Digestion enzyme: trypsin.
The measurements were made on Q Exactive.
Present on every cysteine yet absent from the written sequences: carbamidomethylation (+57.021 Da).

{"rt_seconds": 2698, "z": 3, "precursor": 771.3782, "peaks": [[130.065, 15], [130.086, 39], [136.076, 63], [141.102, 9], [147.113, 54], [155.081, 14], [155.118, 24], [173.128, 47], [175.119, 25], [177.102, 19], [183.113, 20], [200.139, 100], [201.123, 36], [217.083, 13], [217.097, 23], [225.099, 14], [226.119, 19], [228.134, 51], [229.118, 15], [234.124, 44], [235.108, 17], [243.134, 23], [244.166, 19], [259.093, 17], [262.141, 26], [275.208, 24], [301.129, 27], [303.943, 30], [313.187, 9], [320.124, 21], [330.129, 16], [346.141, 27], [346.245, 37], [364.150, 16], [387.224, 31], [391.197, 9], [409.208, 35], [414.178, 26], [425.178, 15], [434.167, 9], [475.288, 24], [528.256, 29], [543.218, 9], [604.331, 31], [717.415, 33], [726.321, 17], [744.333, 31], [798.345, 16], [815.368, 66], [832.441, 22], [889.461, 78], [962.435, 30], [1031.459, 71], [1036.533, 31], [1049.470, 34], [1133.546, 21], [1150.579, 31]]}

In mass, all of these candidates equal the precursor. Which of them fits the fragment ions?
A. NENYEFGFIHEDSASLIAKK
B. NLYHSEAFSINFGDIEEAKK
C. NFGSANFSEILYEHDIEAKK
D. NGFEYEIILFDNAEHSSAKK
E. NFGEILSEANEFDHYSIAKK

Candidate B. Series b and y, matched ions: 3 for A, 17 for B, 4 for C, 3 for D and 3 for E.

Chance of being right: 99%
What each peak is: 130.086 y1-NH3+; 136.076 imm(Y); 147.113 y1+; 173.128 int(SI-CO); 183.113 int(SI-H2O); 200.139 a2+; 201.123 int(SI); 217.083 int(SE); 217.097 int(FS-H2O); 225.099 int(HS); 228.134 b2+; 229.118 int(DI); 235.108 int(FS); 243.134 int(IE); 259.093 int(EE); 275.208 y2+; 301.129 int(YH); 320.124 int(FGD); 330.129 int(EEA); 346.245 y3+; 391.197 b3+; 425.178 int(HSEA); 434.167 int(NFGD); 475.288 y4+; 528.256 b4+; 604.331 y5+; 717.415 y6+; 726.321 b6-H2O+; 744.333 b6+; 815.368 b7+; 832.441 y7+; 889.461 y8+; 962.435 b8+; 1031.459 b9-H2O+; 1036.533 y9+; 1049.470 b9+; 1133.546 y10-NH3+; 1150.579 y10+